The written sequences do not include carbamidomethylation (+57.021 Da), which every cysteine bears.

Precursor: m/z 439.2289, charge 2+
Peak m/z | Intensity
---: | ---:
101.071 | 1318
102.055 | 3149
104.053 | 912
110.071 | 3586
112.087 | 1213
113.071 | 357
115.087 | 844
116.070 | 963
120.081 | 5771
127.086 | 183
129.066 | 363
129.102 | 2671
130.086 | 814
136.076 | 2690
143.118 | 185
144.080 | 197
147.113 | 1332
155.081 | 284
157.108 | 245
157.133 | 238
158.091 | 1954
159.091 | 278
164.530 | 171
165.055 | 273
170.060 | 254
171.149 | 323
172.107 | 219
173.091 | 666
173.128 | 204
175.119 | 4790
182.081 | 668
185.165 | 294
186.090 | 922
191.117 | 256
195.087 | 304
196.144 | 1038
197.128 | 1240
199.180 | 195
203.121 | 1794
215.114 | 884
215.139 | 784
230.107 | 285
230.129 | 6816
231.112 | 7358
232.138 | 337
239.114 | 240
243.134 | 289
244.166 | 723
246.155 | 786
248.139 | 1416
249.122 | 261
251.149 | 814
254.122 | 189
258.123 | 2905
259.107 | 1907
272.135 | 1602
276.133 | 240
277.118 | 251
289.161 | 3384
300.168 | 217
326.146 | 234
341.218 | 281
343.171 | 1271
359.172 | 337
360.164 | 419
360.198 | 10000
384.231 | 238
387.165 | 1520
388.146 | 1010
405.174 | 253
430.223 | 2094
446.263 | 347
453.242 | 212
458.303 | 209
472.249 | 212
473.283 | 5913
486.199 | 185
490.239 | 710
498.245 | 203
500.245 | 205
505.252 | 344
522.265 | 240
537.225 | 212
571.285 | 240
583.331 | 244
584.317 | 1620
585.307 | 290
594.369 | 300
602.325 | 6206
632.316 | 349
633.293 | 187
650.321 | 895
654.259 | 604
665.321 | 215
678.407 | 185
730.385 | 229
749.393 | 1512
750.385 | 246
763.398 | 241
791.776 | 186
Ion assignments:
101.071: a1
102.055: imm. E
112.087: imm. R-NH3
120.081: imm. F
129.066: internal AG
157.108: y1-H2O
158.091: y1-NH3
175.119: y1
215.114: y2-NH3
215.139: internal EI-CO
232.138: y2
243.134: internal EI
248.139: a2
249.122: internal FE-CO
258.123: b2-H2O
259.107: b2-NH3
272.135: y3-NH3
276.133: b2
277.118: internal FE
289.161: y3
343.171: y4-NH3
360.198: y4
387.165: b3-H2O
388.146: b3-NH3
405.174: b3
430.223: parent-H2O 2+
473.283: y5
500.245: b4-H2O
571.285: b5-H2O
584.317: y6-H2O
602.325: y6
749.393: y7
Candidate: QFEIAGGR
Reliability: 99%
Alternatives: nothing close
Mods: none
Theoretical neutral mass: 876.4454 Da
Precursor error: -2.4 ppm
Bonds covered: 7 of 7
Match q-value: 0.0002
Species: Neurospora crassa
Precursor neutral mass: 876.443 Da
Residues the ladder does not order: none

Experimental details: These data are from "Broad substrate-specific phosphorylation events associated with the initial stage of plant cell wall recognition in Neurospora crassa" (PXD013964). In terms of species, the sample is from Neurospora crassa. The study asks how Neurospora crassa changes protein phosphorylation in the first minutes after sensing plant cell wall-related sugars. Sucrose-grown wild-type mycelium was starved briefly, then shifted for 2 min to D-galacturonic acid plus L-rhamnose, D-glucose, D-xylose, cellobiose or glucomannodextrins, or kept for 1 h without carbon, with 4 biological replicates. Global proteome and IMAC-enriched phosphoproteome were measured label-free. Sample conditions: strain: FGSC 2489; genotype: wild type; medium: Vogel's salts, pre-grown on 2% sucrose; treatment: glucomannodextrins; dose: 2 mM; time: 2 minute. Proteolysis: trypsin. The measurements were made on Q Exactive.